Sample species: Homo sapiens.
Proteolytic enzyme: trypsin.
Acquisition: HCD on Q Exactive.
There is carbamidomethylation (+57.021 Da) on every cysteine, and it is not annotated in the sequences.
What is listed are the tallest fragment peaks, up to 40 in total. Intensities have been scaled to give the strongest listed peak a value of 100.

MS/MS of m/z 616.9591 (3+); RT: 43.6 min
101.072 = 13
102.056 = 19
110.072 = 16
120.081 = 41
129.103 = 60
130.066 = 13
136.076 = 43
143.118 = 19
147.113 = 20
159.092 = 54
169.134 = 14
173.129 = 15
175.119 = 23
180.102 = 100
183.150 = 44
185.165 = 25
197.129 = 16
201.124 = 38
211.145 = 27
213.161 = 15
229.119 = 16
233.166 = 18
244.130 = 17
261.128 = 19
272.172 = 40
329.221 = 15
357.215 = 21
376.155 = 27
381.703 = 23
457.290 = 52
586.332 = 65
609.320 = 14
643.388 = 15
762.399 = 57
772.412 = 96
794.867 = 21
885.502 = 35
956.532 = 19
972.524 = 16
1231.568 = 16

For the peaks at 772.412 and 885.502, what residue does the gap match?
Observed 113.090, residue mass 113.084, matched to leucine or isoleucine (L/I).

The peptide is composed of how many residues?
Peptide length = 15 residues.

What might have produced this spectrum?
LM[Oxidation]DLEDCALWEGKPR 99%

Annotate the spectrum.
m/z 102.056: Imm-E
m/z 159.092: Imm-W
m/z 175.119: y1
m/z 197.129: b2-64
m/z 261.128: b2
m/z 272.172: y2
m/z 376.155: b3
m/z 457.290: y4
m/z 586.332: y5
m/z 772.412: y6
m/z 885.502: y7
m/z 956.532: y8

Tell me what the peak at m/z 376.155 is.
At m/z 376.155: b3, corresponding to the first 3 residues (LMD), charge 1+.